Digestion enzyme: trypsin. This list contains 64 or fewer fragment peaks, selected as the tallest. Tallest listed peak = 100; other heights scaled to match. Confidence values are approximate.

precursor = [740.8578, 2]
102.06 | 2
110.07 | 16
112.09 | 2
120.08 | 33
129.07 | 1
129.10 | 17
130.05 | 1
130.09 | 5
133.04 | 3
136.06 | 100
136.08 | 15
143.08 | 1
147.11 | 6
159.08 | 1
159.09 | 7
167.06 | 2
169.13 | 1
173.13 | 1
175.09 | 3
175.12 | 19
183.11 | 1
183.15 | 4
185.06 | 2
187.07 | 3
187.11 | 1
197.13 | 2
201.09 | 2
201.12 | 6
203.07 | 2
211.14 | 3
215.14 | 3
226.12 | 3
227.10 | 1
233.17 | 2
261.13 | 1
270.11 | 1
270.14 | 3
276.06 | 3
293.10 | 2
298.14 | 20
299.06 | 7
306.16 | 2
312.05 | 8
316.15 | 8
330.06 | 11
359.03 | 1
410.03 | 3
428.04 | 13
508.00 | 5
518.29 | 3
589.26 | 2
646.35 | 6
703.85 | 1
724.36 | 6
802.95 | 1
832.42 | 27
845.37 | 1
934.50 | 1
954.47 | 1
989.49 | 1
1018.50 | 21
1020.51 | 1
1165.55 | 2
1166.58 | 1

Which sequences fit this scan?
1) DSLFWGEQTIER (prob. 99%)

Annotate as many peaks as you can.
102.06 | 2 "imm E"
110.07 | 16 "unassigned"
112.09 | 2 "imm R-NH3"
120.08 | 33 "imm F"
129.07 | 1 "unassigned"
129.10 | 17 "unassigned"
130.05 | 1 "unassigned"
130.09 | 5 "unassigned"
133.04 | 3 "unassigned"
136.06 | 100 "unassigned"
136.08 | 15 "unassigned"
143.08 | 1 "unassigned"
147.11 | 6 "unassigned"
159.08 | 1 "unassigned"
159.09 | 7 "imm W"
167.06 | 2 "unassigned"
169.13 | 1 "unassigned"
173.13 | 1 "unassigned"
175.09 | 3 "unassigned"
175.12 | 19 "y1"
183.11 | 1 "unassigned"
183.15 | 4 "unassigned"
185.06 | 2 "b2-H2O"
187.07 | 3 "unassigned"
187.11 | 1 "unassigned"
197.13 | 2 "unassigned"
201.09 | 2 "unassigned"
201.12 | 6 "unassigned"
203.07 | 2 "b2"
211.14 | 3 "unassigned"
215.14 | 3 "unassigned"
226.12 | 3 "unassigned"
227.10 | 1 "unassigned"
233.17 | 2 "unassigned"
261.13 | 1 "unassigned"
270.11 | 1 "unassigned"
270.14 | 3 "unassigned"
276.06 | 3 "unassigned"
293.10 | 2 "unassigned"
298.14 | 20 "b3-H2O"
299.06 | 7 "unassigned"
306.16 | 2 "unassigned"
312.05 | 8 "unassigned"
316.15 | 8 "b3"
330.06 | 11 "unassigned"
359.03 | 1 "unassigned"
410.03 | 3 "unassigned"
428.04 | 13 "unassigned"
508.00 | 5 "unassigned"
518.29 | 3 "y4"
589.26 | 2 "unassigned"
646.35 | 6 "y5"
703.85 | 1 "unassigned"
724.36 | 6 "unassigned"
802.95 | 1 "unassigned"
832.42 | 27 "y7"
845.37 | 1 "unassigned"
934.50 | 1 "unassigned"
954.47 | 1 "unassigned"
989.49 | 1 "unassigned"
1018.50 | 21 "y8"
1020.51 | 1 "unassigned"
1165.55 | 2 "unassigned"
1166.58 | 1 "unassigned"

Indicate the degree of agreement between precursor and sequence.
The calculated m/z comes out at 740.8570, for an error of +1.1 ppm.

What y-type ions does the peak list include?
y1, y4, y5, y7 and y8.

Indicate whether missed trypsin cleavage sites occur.
The peptide contains none.